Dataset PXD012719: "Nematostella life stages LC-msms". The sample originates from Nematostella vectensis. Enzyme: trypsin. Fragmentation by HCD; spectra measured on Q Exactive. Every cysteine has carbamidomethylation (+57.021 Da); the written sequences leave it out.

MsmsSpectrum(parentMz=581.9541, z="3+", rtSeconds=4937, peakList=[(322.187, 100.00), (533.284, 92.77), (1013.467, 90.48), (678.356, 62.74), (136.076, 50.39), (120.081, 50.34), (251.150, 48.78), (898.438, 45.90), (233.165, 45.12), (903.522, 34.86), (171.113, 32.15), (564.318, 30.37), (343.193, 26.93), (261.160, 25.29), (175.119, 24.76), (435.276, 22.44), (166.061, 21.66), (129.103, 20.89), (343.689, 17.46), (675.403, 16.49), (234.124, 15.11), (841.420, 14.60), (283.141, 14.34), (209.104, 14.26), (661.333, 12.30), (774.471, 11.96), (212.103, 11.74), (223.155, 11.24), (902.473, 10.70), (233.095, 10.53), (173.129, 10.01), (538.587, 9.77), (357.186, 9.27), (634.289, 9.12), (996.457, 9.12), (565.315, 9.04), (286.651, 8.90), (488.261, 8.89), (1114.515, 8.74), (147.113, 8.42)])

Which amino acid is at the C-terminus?
Arginine (R).

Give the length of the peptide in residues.
It contains 15 residues.

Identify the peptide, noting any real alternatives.
IHAPNPTDGYNEIFR
Match confidence: 0.99
Also possible: n/a

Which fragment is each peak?
b3	322.187
b5	533.284
y8	1013.467
y5	678.356
immonium Y	136.076
immonium F	120.081
b2	251.150
y7	898.438
int. IF-CO	233.165
y4	564.318
int. IF	261.160
y1	175.119
y6	841.420
int. APN	283.141
int. HA	209.104
y5-NH3	661.333
int. PN	212.103
a2	223.155
b7-H2O²⁺	357.186
y9	1114.515

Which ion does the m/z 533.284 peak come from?
Ion b5 is the peak at m/z 533.284: the first 5 residues (IHAPN), charge 1+.

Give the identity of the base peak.
The ion b3 accounts for m/z 322.187: the first 3 residues (IHA), charge 1+.